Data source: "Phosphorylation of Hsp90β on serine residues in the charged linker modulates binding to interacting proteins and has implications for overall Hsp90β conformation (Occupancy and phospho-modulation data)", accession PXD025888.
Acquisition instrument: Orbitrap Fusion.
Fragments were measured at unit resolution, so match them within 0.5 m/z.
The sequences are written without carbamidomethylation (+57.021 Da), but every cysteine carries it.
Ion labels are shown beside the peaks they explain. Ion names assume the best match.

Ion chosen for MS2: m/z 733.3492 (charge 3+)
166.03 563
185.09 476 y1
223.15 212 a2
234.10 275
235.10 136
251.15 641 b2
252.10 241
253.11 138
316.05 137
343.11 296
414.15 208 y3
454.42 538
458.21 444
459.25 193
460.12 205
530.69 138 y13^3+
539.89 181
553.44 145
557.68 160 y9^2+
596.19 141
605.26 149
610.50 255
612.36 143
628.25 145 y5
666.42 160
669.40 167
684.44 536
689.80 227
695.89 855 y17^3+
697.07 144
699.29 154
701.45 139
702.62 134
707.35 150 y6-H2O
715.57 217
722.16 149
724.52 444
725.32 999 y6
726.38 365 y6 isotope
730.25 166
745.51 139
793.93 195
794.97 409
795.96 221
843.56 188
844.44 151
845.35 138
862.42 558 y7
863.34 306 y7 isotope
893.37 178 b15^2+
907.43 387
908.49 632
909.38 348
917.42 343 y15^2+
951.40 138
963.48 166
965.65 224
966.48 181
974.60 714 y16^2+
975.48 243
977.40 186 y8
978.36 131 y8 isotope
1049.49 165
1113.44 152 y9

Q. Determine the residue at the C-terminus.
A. Arginine (R).

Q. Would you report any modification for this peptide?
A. Yes. To be listed: a heavy SILAC label on K10 and a heavy SILAC label on R18.

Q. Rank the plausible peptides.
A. IHNEDNSQFK[Label:13C(6)15N(2)]DHPTLNDR[Label:13C(6)15N(4)]
Chance of being right: 99%

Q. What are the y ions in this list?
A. y1, y3, y5, y6, y7, y8, y9, y13, y15, y16 and y17.

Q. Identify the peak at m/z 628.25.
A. For m/z 628.25, the assignment is y5: the last 5 residues (TLNDR), charge 1+.

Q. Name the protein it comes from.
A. Serine/threonine-protein kinase tousled-like 2 (TLK2, Q86UE8), residues 444 to 461.

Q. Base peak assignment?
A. m/z 725.32 = y6; the last 6 residues (PTLNDR), charge 1+.